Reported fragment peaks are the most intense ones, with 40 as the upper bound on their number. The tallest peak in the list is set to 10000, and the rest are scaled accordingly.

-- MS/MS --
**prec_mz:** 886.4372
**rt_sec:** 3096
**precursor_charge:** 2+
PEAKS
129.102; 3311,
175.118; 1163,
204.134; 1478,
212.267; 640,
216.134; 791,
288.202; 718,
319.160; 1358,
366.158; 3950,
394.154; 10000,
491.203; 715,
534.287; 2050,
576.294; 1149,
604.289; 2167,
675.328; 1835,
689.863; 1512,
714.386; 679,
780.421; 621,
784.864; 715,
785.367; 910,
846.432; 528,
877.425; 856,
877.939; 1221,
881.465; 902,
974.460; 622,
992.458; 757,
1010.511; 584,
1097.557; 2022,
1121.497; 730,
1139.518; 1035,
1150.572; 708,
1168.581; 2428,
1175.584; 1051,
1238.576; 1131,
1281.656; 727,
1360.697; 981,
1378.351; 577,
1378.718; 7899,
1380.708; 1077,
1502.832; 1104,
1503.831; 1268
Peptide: C(+39.99)LHPLASETFVSKDGK
Chance of being right: 0.70
Observed mass: 1770.860 Da
Interpreted peaks: 204.134 (y2) | 319.160 (y3) | 534.287 (y5) | 780.421 (y7) | 881.465 (y8) | 1010.511 (y9) | 1097.557 (y10) | 1168.581 (y11) | 1281.656 (y12) | 1378.718 (y13) | 689.863 (y13(2+)) | 394.154 (b3) | 491.203 (b4) | 604.289 (b5) | 675.328 (b6) | 992.458 (b9) | 1139.518 (b10) | 1238.576 (b11) | 784.864 (b14(2+)) | 129.102 (y1-H2O) | 1150.572 (y11-H2O) | 1360.697 (y13-H2O) | 1121.497 (b10-H2O) | 366.158 (a3) | 576.294 (a5) | 877.425 (prec-H2O(2+)) | 216.134 (int(SK)) | 785.367 (b14(2+) 13C)

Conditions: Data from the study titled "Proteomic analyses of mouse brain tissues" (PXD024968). Source organism: Mus musculus. Digestion enzyme: trypsin. The mass spectrometer used was Q Exactive HF, with HCD as the fragmentation method.